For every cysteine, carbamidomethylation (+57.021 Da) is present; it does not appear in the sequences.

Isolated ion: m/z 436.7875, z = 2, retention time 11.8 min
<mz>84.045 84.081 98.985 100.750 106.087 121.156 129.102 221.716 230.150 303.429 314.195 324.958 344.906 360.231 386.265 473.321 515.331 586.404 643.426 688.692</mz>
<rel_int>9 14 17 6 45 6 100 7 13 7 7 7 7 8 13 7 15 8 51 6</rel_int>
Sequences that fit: {"TKGILGRK": "very strong"}
Mods: none | Monoisotopic mass: 871.5603 Da | Precursor mass error: +0.1 ppm | Share of listed intensity explained: 59% | Bonds covered: 4 of 7 | Protein's organism: Bacillus atrophaeus | Order not shown by the fragments: L5-K8
Matched peaks:
y1-H2O 129.10
y6 643.43
Imm-K-NH3 84.08
b2 230.15
y7²⁺ 386.27
y5 586.40
y4 473.32

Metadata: The sample was prepared from Bacillus atrophaeus ATCC 9372. Sample conditions: strain: ATCC 9372; material: spores; extract: SDS-PAGE single band, trypsin digest. Digest: trypsin. The instrument in this experiment was Q Exactive HF.